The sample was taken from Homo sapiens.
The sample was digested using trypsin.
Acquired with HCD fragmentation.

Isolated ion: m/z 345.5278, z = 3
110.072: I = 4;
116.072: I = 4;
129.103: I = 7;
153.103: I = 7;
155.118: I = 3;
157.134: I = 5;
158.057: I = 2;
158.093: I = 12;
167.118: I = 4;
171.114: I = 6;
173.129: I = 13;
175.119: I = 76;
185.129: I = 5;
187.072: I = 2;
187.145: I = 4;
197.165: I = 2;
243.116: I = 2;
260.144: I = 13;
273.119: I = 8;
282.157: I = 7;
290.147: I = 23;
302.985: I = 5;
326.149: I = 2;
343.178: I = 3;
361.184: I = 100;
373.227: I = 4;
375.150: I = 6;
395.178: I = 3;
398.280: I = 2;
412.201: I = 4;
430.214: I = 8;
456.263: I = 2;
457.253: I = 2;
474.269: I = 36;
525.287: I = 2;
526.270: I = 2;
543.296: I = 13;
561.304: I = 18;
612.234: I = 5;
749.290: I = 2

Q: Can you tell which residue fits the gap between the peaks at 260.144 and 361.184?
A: The step is 101.040; threonine (T) has residue mass 101.048 and matches it.

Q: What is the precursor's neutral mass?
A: A neutral mass of 1033.562 Da follows from (m/z − 1.00728) × 3.

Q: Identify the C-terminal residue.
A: Arginine, R.

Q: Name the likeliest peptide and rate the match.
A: KMTLSLADR (prob. 99%)

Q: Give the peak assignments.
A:
157.134,internal LA-CO
158.093,y1-NH3
175.119,y1
185.129,internal LA
187.072,internal AD
243.116,b2-NH3
260.144,b2
273.119,y2-NH3
290.147,y2
343.178,b3-H2O
361.184,b3
456.263,b4-H2O
457.253,b4-NH3
474.269,b4
543.296,b5-H2O
561.304,b5

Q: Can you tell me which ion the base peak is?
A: m/z 361.184 represents b3, namely the first 3 residues (KMT), charge 1+.

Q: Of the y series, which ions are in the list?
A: y1 and y2.